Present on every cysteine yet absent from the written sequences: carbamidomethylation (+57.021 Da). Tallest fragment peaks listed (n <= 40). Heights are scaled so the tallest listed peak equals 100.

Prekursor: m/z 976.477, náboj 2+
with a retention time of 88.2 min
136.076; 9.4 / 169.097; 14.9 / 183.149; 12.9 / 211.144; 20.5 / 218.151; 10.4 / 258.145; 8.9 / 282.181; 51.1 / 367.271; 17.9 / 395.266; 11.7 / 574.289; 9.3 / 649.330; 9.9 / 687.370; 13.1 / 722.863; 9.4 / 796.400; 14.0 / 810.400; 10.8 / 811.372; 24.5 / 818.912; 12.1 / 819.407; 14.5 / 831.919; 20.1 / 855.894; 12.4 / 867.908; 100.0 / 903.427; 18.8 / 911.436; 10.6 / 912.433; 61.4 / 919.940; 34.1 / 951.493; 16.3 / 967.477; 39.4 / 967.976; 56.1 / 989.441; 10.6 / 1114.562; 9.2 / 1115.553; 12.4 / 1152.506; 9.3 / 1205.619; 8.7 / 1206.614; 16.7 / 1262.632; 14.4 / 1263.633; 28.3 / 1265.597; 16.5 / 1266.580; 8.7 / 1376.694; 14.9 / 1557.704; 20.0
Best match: unidentified
Observed mass: 1950.939 Da

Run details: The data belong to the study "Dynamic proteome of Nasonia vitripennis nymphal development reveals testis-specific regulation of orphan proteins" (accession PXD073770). The sample analysed here came from Nasonia vitripennis. The protease here was trypsin. Acquisition instrument: Q Exactive HF.